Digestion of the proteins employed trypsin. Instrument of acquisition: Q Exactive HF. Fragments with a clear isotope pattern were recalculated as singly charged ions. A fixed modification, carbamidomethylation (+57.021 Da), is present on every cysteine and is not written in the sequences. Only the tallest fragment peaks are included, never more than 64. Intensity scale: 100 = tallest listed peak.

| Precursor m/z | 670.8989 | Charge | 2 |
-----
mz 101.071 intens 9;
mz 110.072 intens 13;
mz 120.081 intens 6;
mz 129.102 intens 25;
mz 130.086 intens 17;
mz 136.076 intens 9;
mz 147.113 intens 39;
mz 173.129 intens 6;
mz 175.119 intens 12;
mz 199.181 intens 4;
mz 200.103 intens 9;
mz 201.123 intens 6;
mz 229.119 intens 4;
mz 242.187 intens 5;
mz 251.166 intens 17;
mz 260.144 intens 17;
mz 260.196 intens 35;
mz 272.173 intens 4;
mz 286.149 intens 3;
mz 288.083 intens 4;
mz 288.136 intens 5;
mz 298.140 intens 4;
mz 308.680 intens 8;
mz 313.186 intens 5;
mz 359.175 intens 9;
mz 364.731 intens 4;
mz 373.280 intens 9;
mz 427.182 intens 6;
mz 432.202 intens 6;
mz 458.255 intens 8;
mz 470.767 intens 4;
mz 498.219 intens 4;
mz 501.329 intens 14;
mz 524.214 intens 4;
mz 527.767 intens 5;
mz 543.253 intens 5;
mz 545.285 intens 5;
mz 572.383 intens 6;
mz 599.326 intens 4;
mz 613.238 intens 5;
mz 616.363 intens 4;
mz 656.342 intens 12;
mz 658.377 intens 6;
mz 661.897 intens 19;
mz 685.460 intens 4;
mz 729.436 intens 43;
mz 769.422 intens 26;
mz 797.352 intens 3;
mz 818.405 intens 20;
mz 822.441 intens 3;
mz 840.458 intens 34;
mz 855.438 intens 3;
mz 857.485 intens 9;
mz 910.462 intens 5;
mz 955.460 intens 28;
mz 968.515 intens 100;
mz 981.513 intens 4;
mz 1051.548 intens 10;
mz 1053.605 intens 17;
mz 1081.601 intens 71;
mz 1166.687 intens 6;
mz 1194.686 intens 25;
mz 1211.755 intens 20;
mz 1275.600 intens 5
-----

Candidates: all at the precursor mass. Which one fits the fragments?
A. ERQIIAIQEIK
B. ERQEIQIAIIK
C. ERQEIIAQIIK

Answer: C

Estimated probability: 99%
Annotated peaks: 147.113 is y1; 260.196 is y2; 373.280 is y3; 572.383 is y5; 685.460 is y6; 1211.755 is y10; 286.149 is b2; 543.253 is b4; 656.342 is b5; 769.422 is b6; 840.458 is b7; 968.515 is b8; 1081.601 is b9; 1194.686 is b10; 129.102 is y1-H2O; 130.086 is y1-NH3; 242.187 is y2-H2O; 822.441 is b7-H2O; 1053.605 is a9; 1166.687 is a10; 661.897 is precursor-H2O++; 200.103 is internal-AQ; 313.186 is internal-IAQ; 101.071 is imm(Q)